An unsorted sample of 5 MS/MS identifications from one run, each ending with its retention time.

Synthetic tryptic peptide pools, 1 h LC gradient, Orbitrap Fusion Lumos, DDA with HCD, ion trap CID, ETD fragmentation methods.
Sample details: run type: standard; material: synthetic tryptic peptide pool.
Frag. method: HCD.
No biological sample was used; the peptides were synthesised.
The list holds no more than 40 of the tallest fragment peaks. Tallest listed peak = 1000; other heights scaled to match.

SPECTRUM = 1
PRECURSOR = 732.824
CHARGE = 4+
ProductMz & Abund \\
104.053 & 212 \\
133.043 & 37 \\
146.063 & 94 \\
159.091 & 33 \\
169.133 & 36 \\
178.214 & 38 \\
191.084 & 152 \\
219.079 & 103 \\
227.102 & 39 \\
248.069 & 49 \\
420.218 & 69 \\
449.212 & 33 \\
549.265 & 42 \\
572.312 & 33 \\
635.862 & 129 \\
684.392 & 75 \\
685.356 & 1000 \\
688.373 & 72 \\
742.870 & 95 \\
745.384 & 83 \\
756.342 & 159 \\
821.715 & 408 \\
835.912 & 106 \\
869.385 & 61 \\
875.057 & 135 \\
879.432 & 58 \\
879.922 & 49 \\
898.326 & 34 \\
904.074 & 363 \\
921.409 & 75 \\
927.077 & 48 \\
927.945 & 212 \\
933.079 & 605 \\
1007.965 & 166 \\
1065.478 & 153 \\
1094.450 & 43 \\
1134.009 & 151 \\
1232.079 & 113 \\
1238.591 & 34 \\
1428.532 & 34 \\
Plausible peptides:
1. MSSC(cam)PVHDC(cam)PSWDPERLEPVETGSR [high, 99%]
Identified fragments:
ion	m/z
y4	420.22
y5	549.27
y7	745.38
y10++	572.31
y12++	685.36
y13++	742.87
y14++	835.91
y15++	879.43
y16++	927.95
y17++	1007.97
y18++	1065.48
y19++	1134.01
y19+++	756.34
y21++	1232.08
y21+++	821.72
y22+++	875.06
y23+++	904.07
y24+++	933.08
b2	219.08
a2	191.08
internal-PE	227.10
internal-SC(cam)	248.07
internal-PVHD	449.21
immonium M	104.05
immonium C(cam)	133.04
immonium W	159.09
y15++ 13C	879.92
Retention time: 33.0 min

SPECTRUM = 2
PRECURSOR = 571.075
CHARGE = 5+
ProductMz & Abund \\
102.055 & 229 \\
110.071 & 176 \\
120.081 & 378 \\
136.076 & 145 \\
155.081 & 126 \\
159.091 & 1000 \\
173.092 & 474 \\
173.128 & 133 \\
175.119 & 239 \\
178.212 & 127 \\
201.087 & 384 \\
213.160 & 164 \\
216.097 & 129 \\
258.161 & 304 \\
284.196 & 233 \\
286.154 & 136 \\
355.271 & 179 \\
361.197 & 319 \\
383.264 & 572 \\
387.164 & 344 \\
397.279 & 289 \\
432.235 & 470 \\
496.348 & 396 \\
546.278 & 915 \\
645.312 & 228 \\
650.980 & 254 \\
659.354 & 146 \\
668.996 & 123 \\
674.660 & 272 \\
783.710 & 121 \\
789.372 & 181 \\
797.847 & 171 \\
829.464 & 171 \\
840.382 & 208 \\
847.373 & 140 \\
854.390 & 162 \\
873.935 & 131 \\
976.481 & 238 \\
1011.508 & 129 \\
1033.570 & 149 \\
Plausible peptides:
1. AEWVTNEAGFSHSHQHGFGLLNAWR [high, 99%]
Identified fragments:
ion	m/z
y1	175.12
y2	361.20
y3	432.24
y4	546.28
y5	659.35
y7	829.46
y9	1033.57
y15++	873.94
y17+++	650.98
y18++	1011.51
y18+++	674.66
y21+++	789.37
b2	201.09
b3	387.16
a2	173.09
internal-TN	216.10
internal-WV-CO	258.16
internal-GLL	284.20
internal-WV	286.15
immonium E	102.06
immonium H	110.07
immonium F	120.08
immonium W	159.09
Retention time: 39.3 min

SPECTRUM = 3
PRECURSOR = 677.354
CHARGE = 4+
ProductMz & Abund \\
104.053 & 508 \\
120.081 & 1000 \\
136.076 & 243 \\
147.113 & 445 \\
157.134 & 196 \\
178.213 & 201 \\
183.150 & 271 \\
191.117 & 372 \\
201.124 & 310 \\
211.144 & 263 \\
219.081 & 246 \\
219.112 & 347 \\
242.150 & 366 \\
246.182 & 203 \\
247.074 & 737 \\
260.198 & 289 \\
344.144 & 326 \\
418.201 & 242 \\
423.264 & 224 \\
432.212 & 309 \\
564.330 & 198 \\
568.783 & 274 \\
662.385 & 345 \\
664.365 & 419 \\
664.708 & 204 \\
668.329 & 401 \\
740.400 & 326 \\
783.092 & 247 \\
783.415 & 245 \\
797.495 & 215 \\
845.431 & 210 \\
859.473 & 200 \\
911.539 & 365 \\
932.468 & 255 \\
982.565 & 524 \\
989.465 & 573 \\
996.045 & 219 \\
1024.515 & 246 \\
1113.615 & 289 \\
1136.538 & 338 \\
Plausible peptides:
1. MDIQLDPARDDLPLMANTSHILVK [high, 99%]
Identified fragments:
ion	m/z
y1	147.11
y2	246.18
y7	797.50
y8	911.54
y9	982.57
y10	1113.62
y12++	662.39
y18++	996.05
y18+++	664.37
y20+++	740.40
y21+++	783.09
b2	247.07
a2	219.08
internal-LP-CO	183.15
internal-LP	211.14
internal-IQ	242.15
internal-DDL	344.14
immonium M	104.05
y18+++ 13C	664.71
y21+++ 13C	783.42
Retention time: 46.1 min

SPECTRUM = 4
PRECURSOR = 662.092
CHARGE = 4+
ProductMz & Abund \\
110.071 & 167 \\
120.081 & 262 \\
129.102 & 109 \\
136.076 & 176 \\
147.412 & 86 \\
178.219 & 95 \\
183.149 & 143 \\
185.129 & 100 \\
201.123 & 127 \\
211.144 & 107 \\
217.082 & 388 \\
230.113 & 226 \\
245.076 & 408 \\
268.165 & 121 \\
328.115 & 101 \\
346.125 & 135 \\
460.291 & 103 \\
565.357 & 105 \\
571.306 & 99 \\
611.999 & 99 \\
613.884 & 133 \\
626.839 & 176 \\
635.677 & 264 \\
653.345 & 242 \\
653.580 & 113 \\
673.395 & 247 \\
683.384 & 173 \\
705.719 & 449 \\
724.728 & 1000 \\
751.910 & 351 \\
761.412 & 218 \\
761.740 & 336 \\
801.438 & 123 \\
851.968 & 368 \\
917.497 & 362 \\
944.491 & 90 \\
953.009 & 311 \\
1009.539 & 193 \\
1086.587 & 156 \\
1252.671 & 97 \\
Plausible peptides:
1. DETQGPLAMTVHLLANSGHGSLLQR [high, 99%]
Identified fragments:
ion	m/z
y6	673.40
y12	1252.67
y12++	626.84
y13++	683.38
y14++	751.91
y15++	801.44
y16++	851.97
y17++	917.50
y17+++	612.00
y18++	953.01
y18+++	635.68
y19++	1009.54
y20+++	705.72
y21++	1086.59
y21+++	724.73
b2	245.08
b3	346.13
y18-NH3++	944.49
b3-H2O	328.12
a2	217.08
internal-PL-CO	183.15
internal-LA	185.13
internal-TV	201.12
internal-PL	211.14
internal-TQ	230.11
internal-GPL	268.17
immonium H	110.07
Retention time: 50.1 min

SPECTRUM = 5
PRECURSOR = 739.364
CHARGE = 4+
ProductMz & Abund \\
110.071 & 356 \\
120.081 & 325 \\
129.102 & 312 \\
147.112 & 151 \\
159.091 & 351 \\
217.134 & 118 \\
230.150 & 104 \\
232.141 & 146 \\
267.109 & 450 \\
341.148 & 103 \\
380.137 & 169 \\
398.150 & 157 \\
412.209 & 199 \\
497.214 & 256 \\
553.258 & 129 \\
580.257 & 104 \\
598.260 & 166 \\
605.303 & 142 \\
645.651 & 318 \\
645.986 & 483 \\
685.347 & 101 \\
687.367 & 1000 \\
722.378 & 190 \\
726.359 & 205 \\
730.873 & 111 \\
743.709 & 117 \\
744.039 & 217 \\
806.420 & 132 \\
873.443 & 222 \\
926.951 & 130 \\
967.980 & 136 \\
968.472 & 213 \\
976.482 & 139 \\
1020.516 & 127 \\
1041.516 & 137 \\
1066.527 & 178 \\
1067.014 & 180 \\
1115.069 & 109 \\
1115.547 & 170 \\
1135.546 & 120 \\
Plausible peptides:
1. HEMVTKPPVISSHFTQDFWPDQSIK [fairly high, 90%]
Identified fragments:
ion	m/z
y1	147.11
y6	687.37
y7	873.44
y8	1020.52
y9	1135.55
y16++	968.47
y16+++	645.99
y18++	1066.53
y19++	1115.07
y19+++	743.71
b2	267.11
b3	398.15
b4	497.21
b5	598.26
b6	726.36
b7++	412.21
b13++	722.38
b17++	967.98
b17+++	645.65
b18++	1041.52
y1-H2O	129.10
b3-H2O	380.14
b5-H2O	580.26
internal-TK	230.15
internal-PDQ	341.15
immonium H	110.07
immonium F	120.08
immonium W	159.09
y19+++ 13C	744.04
y18++ 13C	1067.01
Retention time: 39.0 min